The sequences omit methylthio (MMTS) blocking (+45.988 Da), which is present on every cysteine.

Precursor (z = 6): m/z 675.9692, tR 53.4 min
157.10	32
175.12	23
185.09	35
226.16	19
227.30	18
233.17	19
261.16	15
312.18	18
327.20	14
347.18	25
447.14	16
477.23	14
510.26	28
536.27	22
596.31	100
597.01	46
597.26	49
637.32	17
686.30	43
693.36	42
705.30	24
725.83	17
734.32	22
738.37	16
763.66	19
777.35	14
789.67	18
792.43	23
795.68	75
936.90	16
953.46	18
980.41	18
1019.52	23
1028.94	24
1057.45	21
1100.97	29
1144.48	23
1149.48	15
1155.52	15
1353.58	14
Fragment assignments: 157.10 is internal-PS-CO | 175.12 is y1 | 185.09 is internal-PS | 226.16 is b2 | 312.18 is y2 | 327.20 is b3 | 347.18 is b7^2 | 447.14 is internal-DDDT | 477.23 is y8^2 | 536.27 is y4 | 596.31 is b6 | 637.32 is y5 | 686.30 is y19^3 | 693.36 is b7 | 705.30 is y20^3 | 725.83 is y13^2 | 734.32 is y21^3 | 738.37 is y6 | 777.35 is b15^2 | 792.43 is b8 | 795.68 is y23^3 | 936.90 is y17^2 | 953.46 is y8 | 980.41 is y18^2 | 1028.94 is y19^2 | 1057.45 is y20^2 | 1100.97 is y21^2 | 1144.48 is y22^2 | 1155.52 is y10 | 1353.58 is b13
Leading candidate: KPTPGDPVDDDTDLSIPSSGPSGSYDHSASDTNTTSHHR, probability 0.99
Modifications: none
Chemical formula: C166H252N50O69
Calculated monoisotopic mass: 4049.7747 Da
Share of listed intensity explained: 76%
Bonds covered: 22 of 38
Neutral mass: 4049.772 Da
Order taken from the database: K1-P2, P4-D6, D9-D13, L14-S15, G23-D26, H27-A29, S30-D31, T32-N33, S36-H37

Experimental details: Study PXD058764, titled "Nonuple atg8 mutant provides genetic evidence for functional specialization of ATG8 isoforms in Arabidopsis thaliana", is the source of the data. The material is from Arabidopsis thaliana. Sample details: strain: Col-0; material: seedlings, 7-day-old; extract: streptavidin pull-down of biotinylated proteins, on-bead trypsin digest. Proteins were subjected to digestion with trypsin. MS/MS on Orbitrap Exploris 480, fragmentation by HCD.